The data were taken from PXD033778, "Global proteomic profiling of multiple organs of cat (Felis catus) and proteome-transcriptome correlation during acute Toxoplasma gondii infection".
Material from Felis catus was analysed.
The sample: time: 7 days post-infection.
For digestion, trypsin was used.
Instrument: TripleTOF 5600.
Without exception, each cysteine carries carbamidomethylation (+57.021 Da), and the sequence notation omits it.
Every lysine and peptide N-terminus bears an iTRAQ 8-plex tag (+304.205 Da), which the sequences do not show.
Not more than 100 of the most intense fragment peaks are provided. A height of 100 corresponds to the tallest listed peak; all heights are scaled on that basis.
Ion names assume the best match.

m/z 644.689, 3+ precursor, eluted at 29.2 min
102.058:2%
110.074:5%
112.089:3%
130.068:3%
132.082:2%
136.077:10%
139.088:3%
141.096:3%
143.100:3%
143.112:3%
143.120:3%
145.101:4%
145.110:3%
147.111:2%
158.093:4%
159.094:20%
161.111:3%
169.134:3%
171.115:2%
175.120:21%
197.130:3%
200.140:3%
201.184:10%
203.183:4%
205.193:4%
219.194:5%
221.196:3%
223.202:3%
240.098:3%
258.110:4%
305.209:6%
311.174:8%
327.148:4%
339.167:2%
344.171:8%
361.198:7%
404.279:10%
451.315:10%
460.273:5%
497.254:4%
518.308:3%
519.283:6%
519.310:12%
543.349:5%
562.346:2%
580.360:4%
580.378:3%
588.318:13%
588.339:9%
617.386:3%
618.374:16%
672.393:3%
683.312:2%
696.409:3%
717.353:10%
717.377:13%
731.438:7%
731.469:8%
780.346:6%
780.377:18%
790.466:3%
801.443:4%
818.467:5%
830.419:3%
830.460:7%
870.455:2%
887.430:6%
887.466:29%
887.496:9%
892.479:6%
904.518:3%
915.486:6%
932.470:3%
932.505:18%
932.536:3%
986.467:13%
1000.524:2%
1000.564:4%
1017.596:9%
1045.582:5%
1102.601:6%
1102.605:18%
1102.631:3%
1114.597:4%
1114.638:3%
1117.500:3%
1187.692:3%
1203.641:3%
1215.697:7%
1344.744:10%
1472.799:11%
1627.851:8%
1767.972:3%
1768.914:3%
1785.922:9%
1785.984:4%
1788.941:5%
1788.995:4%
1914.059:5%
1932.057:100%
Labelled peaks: 175.120 y(1), 361.198 y(2), 460.273 y(3), 588.318 y(4), 717.377 y(5), 830.460 y(6), 887.466 y(7), 1000.564 y(8), 1114.597 y(9), 404.279 b(1), 818.467 b(4), 932.505 b(5), 1045.582 b(6), 1102.605 b(7), 1215.697 b(8), 1344.744 b(9), 1472.799 b(10), 158.093 y(1)-NH3, 344.171 y(2)-NH3, 870.455 y(7)-NH3, 543.349 b(2)-NH3, 672.393 b(3)-NH3, 801.443 b(4)-NH3, 915.486 b(5)-NH3, 790.466 a(4), 904.518 a(5), 1017.596 a(6), 1932.057 p, 159.094 W immonium
ID: VREENLGLEQVWR [99%]
PTMs: only the fixed ones
Molecular formula: C78[13C]7H138N25[15N]O25
Calculated monoisotopic mass: 1931.0532 Da
Intensity explained: 50%
Bond coverage: 10 of 12